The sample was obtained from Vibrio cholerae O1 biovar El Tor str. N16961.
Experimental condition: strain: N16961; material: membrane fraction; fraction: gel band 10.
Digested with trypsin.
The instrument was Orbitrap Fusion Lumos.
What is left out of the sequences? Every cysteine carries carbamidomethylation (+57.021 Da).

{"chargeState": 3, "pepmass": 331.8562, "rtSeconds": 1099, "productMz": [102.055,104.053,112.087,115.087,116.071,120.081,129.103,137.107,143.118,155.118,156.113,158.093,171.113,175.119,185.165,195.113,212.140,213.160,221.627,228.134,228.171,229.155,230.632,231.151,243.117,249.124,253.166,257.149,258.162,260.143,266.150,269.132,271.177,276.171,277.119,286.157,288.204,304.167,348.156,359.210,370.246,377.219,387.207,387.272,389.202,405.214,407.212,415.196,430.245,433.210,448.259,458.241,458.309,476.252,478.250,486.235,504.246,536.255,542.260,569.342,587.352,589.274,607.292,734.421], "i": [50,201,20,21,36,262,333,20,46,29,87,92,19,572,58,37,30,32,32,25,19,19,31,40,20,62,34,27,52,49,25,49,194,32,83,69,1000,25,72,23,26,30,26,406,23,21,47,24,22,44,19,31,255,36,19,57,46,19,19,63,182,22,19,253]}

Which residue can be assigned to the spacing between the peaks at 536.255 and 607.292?
The residue matching the gap of 71.037 is alanine (A), residue mass 71.037.

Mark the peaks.
102.055,imm. E
104.053,imm. M
112.087,imm. R-NH3
120.081,imm. F
143.118,int AV-CO
158.093,y(1)-NH3
171.113,int AV
175.119,y(1)
185.165,int VL-CO
213.160,int VL
243.117,b(2)-NH3
249.124,int FE-CO
260.143,b(2)
271.177,y(2)-NH3
276.171,int KF
277.119,int FE
288.204,y(2)
348.156,int FEA
370.246,y(3)-NH3
387.272,y(3)
389.202,b(3)-H2O
405.214,int KFE
407.212,b(3)
458.309,y(4)
476.252,int KFEA
536.255,b(4)
569.342,y(5)-H2O
587.352,y(5)
607.292,b(5)
734.421,y(6)

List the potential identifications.
MKFEAVLR
Certainty: secure

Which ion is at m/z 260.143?
The ion b(2) gives the peak at m/z 260.143; it corresponds to the first 2 residues (MK), charge 1+.